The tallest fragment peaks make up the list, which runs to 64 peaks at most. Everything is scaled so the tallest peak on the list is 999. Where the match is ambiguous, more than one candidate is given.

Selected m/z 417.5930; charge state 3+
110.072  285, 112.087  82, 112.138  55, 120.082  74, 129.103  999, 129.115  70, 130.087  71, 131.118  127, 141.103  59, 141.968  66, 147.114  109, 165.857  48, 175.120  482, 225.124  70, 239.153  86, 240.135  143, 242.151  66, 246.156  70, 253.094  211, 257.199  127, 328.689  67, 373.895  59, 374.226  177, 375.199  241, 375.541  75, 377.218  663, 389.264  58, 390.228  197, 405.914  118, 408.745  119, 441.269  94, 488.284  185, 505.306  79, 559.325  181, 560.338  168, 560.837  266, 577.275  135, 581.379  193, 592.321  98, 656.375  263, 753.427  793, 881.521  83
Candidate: IQKKPPALAER
Reliability: 0.99
Modifications: none
Chemical formula: C56H99N17O15
Monoisotopic mass: 1249.7507 Da
Precursor error: +5.2 ppm
Backbone bonds with an ion: 8 of 10
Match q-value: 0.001
Source protein: Repressor LexA (SAMN02745219_02861, A0A1M6KEX5)
Stretches of unproven order: I1-Q2, A9-E10
Peak identities:
110.072  285 "?", 112.087  82 "R-NH3 immonium", 112.138  55 "?", 120.082  74 "?", 129.103  999 "?", 129.115  70 "R immonium", 130.087  71 "?", 131.118  127 "?", 141.103  59 "?", 141.968  66 "?", 147.114  109 "?", 165.857  48 "?", 175.120  482 "y1", 225.124  70 "b2-NH3", 239.153  86 "?", 240.135  143 "?", 242.151  66 "b2", 246.156  70 "?", 253.094  211 "?", 257.199  127 "int. KK", 328.689  67 "y6^2", 373.895  59 "?", 374.226  177 "?", 375.199  241 "y3", 375.541  75 "?", 377.218  663 "y7^2", 389.264  58 "?", 390.228  197 "?", 405.914  118 "?", 408.745  119 "?", 441.269  94 "y8^2", 488.284  185 "y4", 505.306  79 "y9^2", 559.325  181 "y5", 560.338  168 "y10-H2O^2", 560.837  266 "y10-NH3^2", 577.275  135 "?", 581.379  193 "?", 592.321  98 "?", 656.375  263 "y6", 753.427  793 "y7", 881.521  83 "y8"

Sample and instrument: The sample was prepared from Desulfofundulus sp. TPOSR. Conditions of this sample: strain: TPOSR (DSM 110707); genome: GCF_011393055.1; material: cells; treatment: methanol (20 mM) as electron donor; time: mid-exponential phase. Digest: trypsin. Measured on Orbitrap Exploris 480 (HCD).